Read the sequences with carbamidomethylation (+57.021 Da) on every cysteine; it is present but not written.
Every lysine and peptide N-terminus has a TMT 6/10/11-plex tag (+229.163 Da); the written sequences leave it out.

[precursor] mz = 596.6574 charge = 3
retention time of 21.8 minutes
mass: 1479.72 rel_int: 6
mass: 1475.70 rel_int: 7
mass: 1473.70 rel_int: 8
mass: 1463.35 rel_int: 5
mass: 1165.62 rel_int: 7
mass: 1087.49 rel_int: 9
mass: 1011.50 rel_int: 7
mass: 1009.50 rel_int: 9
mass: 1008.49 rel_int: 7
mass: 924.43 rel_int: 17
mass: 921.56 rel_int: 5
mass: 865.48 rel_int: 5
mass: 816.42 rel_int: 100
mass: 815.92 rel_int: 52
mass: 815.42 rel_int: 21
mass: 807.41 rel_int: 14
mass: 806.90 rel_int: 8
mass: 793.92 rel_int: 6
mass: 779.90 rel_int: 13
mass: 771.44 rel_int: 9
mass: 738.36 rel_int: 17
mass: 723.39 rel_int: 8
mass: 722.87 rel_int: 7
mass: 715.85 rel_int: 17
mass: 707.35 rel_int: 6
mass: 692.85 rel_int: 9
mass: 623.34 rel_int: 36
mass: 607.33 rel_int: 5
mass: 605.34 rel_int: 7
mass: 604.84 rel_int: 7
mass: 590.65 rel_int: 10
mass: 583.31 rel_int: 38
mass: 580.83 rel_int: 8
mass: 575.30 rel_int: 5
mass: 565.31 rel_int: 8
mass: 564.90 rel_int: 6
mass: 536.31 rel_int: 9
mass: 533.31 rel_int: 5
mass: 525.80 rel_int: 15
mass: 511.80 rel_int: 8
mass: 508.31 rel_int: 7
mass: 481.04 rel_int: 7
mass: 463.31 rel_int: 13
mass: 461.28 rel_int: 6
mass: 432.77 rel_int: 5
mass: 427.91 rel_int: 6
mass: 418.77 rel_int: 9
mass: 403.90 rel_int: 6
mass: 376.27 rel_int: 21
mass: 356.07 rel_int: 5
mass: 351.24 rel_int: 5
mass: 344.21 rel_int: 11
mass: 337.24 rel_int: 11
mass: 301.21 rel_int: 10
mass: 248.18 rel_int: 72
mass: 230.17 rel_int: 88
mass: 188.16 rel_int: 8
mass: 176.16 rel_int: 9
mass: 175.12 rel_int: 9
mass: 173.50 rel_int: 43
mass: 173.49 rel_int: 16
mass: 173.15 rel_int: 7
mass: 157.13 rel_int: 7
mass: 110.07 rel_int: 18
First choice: NKYGEDSCK - 99%
Mods: only the fixed ones
Calculated mass: 1786.9492 Da
Matched intensity: 32%
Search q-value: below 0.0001
Observed mass: 1786.950 Da
Annotation: {"230.17": "cleaved tag", "344.21": "b1", "351.24": "b2++", "376.27": "y1", "432.77": "b3++", "461.28": "b4++", "525.80": "b5++", "536.31": "y2", "583.31": "b6++", "590.65": "prec-H2O+++", "623.34": "y3", "722.87": "y8++", "738.36": "y4", "921.56": "b4", "924.43": "y6", "1087.49": "y7", "1165.62": "b6"}

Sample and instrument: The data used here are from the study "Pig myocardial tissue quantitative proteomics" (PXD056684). The material is from Sus scrofa domesticus. Sample conditions: strain: Large White; material: myocardial tissue. Enzyme used for proteolysis: trypsin. The measurements used Orbitrap Fusion as the mass spectrometer and HCD for fragmentation.